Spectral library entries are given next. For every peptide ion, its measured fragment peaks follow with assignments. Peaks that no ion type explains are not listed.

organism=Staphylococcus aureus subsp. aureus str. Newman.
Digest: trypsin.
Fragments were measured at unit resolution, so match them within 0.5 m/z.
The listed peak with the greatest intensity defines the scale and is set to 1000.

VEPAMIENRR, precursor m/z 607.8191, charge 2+
445.3: 70 y3
493.9: 1000 y8++
557.3: 34 y4-NH3
558.5: 50 y9++
670.5: 32 y5-NH3
671.5: 11 y5-NH3 isotope
801.5: 40 y6-NH3
802.5: 22 y6-NH3 isotope
969.5: 40 y8-NH3
970.6: 22 y8-NH3 isotope
1040.6: 23 b9
1041.7: 13 b9 isotope
ID confidence: high

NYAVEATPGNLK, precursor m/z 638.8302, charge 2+
250.1: 34 a2
261.1: 23 b2-NH3
278.1: 73 b2
349.2: 146 b3
448.1: 88 b4
528.3: 206 y5
577.3: 70 b5
629.8: 1000 parent-H2O++
700.4: 112 y7
731.4: 29 b7-H2O
732.4: 45 b7-NH3
749.4: 81 b7
829.5: 356 y8
928.6: 189 y9
999.6: 180 y10
1130.6: 19 b11
ID confidence: high

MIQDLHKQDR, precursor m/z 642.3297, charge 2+
217.2: 141 a2
245.2: 44 b2
290.2: 28 y2
373.4: 79 b3
399.0: 86 y6++
400.3: 69 y3-H2O
418.3: 246 y3
456.3: 48 y7++
471.2: 50 b4-NH3
488.3: 226 b4
520.3: 287 y8++
546.4: 509 y4
547.5: 74 y4 isotope
573.4: 61 a5
577.0: 469 y9++
633.6: 802 parent-H2O++
683.4: 1000 y5
684.4: 213 y5 isotope
738.5: 275 b6
739.5: 45 b6 isotope
796.6: 536 y6
797.7: 121 y6 isotope
848.5: 33 b7-H2O
866.7: 206 b7
867.5: 54 b7 isotope
911.6: 457 y7
912.7: 115 y7 isotope
976.6: 75 b8-H2O
1039.6: 343 y8
1040.7: 76 y8 isotope
1109.6: 407 b9
1110.8: 144 b9 isotope
1152.8: 30 y9
ID confidence: high

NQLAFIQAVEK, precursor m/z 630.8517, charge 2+
226.1: 90 b2-NH3
243.1: 210 b2
258.2: 73 y2-H2O
276.2: 60 y2
339.3: 56 b3-NH3
356.2: 312 b3
375.4: 49 y3
427.2: 171 b4
446.4: 208 y4
557.4: 98 b5-NH3 or y5-NH3
621.5: 538 parent-H2O++
687.5: 451 y6
834.6: 690 y7
886.6: 75 b8
905.6: 1000 y8
985.7: 110 b9
1018.7: 642 y9
ID confidence: high